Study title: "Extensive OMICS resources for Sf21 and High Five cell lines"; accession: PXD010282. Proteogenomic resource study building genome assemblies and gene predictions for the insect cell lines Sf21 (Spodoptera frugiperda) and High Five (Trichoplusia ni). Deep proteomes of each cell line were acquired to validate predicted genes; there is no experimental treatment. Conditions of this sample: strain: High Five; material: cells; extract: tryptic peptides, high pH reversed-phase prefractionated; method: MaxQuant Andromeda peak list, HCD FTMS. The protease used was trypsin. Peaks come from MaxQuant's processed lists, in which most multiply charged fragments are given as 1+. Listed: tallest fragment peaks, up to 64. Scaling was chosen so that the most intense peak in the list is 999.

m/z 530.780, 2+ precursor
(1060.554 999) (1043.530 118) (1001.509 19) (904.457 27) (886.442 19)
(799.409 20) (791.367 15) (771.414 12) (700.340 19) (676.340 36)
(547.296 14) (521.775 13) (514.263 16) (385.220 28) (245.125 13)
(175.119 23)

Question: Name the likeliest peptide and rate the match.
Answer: RLDEWVSR, almost certain

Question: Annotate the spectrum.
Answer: [(1060.55, "prec"), (676.34, "y5"), (385.22, "b3"), (904.46, "y7"), (175.12, "y1"), (799.41, "b6"), (886.44, "b7"), (700.34, "b5"), (514.26, "b4"), (791.37, "y6"), (547.30, "y4"), (245.13, "y2-17"), (521.78, "prec-18(2+)"), (771.41, "a6")]

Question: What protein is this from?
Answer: Histone acetyltransferase (LOC118264162, A0A2H1WNL7, Spodoptera frugiperda), residues 82 to 89 (shared; other genes: 1).

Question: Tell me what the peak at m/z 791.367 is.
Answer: The ion at m/z 791.367 is y6, corresponding to the last 6 residues (DEWVSR), charge 1+.